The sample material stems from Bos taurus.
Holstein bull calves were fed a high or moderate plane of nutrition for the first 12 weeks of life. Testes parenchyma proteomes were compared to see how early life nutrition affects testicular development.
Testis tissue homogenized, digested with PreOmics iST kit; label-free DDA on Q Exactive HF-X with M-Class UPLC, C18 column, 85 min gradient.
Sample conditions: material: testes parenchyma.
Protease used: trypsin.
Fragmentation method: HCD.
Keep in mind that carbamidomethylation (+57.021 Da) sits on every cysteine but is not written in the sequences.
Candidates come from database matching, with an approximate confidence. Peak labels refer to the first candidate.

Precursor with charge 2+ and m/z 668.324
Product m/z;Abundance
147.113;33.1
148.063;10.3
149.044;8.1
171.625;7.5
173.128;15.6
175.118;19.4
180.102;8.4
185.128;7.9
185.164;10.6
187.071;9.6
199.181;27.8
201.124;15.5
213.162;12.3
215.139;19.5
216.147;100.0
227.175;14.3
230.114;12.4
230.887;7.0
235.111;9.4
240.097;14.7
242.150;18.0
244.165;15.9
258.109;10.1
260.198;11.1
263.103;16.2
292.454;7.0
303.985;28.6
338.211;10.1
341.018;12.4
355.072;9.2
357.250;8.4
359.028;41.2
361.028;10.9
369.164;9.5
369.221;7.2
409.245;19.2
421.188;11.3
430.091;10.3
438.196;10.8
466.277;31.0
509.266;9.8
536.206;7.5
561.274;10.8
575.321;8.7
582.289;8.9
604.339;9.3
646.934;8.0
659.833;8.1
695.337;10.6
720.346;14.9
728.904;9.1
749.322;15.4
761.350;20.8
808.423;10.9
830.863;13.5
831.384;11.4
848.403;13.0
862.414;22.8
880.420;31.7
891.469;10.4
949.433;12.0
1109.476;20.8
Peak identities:
y1	147.113
y3	421.188
y6	749.322
y7	862.414
y8	949.433
y9	1109.476
b2	227.175
a2	199.181
Peptide: LLCSIDNVCNK
ID confidence: high
Bonds covered: 6 of 10 | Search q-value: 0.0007 | Taxon: Bos taurus